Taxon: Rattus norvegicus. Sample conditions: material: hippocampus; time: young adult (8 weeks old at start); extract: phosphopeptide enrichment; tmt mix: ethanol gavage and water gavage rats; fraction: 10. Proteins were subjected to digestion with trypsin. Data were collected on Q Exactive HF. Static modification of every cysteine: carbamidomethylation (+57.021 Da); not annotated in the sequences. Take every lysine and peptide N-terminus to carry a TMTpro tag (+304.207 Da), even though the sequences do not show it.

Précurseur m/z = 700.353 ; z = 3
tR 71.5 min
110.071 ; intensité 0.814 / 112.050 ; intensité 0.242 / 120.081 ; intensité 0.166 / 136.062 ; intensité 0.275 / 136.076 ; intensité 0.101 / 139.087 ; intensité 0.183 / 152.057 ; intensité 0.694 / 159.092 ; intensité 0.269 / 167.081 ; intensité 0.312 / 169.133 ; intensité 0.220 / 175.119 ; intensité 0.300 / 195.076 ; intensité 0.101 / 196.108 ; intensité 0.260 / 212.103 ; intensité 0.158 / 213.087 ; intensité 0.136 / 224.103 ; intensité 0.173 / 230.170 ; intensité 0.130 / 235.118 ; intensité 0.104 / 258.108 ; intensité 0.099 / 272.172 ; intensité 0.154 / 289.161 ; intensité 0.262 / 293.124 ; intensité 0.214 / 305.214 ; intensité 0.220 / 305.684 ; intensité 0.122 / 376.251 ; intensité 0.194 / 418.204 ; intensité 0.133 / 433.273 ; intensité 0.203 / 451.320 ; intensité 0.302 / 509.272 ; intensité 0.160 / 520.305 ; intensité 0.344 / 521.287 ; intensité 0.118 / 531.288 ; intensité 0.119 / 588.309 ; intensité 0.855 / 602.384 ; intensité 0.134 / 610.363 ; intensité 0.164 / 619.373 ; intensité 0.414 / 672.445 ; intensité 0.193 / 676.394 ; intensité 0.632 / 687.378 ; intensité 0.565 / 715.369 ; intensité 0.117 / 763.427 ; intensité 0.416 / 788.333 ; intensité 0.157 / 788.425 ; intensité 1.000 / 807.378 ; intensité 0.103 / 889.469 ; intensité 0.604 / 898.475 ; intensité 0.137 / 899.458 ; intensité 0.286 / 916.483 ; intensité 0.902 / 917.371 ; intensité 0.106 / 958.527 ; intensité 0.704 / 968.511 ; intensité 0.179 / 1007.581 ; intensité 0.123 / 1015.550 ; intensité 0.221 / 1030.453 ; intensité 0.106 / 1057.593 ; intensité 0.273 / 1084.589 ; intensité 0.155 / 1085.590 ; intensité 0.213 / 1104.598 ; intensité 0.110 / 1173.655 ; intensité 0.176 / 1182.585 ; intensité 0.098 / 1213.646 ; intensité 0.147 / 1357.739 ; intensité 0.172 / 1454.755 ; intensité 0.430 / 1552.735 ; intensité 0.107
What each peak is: y1 +R 175.119, y2 +N 289.161, y3 +E 418.204, y4 +L 531.288, y5 +G 588.309, y6 +V 687.378, y7 +T 788.425, y8 +Q 916.483, y9 +V 1015.550, b1 +Q 433.273, b2 +S 520.305, b3 +V 619.373, b4 +G 676.394, b5 +S 763.427, y8-H2O 898.475, y8-NH3 899.458, b7-H3PO4 889.469, b9-H3PO4 1085.590, b10-H3PO4 1213.646, cleaved tag 305.214
Peptide candidates:
1. QSVGSGS[+79.9663]PVQTVGLENR - 0.98
Formula: C78[13C]7H145N24[15N]2O33P | Calculated mass: 2098.0381 Da | Intensity explained: 46% | Source protein: Adenomatous polyposis coli protein (Apc, P70478) | Location: 2704-2720 | Protein's organism: Rattus norvegicus | Stretches of unproven order: G6-P8